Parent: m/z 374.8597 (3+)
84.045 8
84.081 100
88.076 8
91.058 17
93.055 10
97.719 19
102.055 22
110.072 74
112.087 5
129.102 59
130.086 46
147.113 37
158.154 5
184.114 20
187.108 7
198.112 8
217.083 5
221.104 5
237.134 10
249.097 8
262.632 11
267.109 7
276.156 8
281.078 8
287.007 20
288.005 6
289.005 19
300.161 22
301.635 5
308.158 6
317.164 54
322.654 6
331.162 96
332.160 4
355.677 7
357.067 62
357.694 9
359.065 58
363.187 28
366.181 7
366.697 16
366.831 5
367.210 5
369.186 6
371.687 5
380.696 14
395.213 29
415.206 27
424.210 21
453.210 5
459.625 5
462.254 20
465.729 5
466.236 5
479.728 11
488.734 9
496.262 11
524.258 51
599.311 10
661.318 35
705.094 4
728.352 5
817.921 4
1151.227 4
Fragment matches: 147.11 -> y1 +K, 276.16 -> y2 +E, 363.19 -> y3 +S, 462.25 -> y4 +V, 599.31 -> y5 +H, 300.16 -> y5 2+, 728.35 -> y6 +E, 395.21 -> b3 +RTH, 198.11 -> b3 2+, 524.26 -> b4 +E, 262.63 -> b4 2+, 661.32 -> b5 +H, 331.16 -> b5 2+, 380.70 -> b6 2+ +V, 424.21 -> b7 2+ +S, 488.73 -> b8 2+ +E, 129.10 -> y1-H2O, 130.09 -> y1-NH3, 355.68 -> y6-H2O 2+, 322.65 -> b5-NH3 2+, 371.69 -> b6-H2O 2+, 415.21 -> b7-H2O 2+, 479.73 -> b8-H2O 2+, 496.26 -> a4, 369.19 -> precursor-NH3 3+, 187.11 -> int(VS), 217.08 -> int(SE), 237.13 -> int(HV), 249.10 -> int(HE-H2O), 267.11 -> int(HE), 453.21 -> int(EHVS), 84.05 -> imm E-H2O, 84.08 -> imm K-NH3, 102.06 -> imm E, 110.07 -> imm H, 112.09 -> imm R-NH3
ID: RTHEHVSEK
P(correct): 99%
Close rivals: -
Formula: C46H75N17O16
Cleavages seen: 6 of 8
Species: Homo sapiens
Neutral mass: 1121.557 Da
Residues the ladder does not order: R1-H3

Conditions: The sample originates from Homo sapiens. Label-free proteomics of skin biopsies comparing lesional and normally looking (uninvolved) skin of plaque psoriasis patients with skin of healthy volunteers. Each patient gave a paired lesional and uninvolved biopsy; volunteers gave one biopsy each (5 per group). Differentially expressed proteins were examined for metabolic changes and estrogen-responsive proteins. Sample details: material: healthy skin; clinical group: healthy volunteer. Protease used: trypsin. Which instrument and fragmentation? Q Exactive and HCD.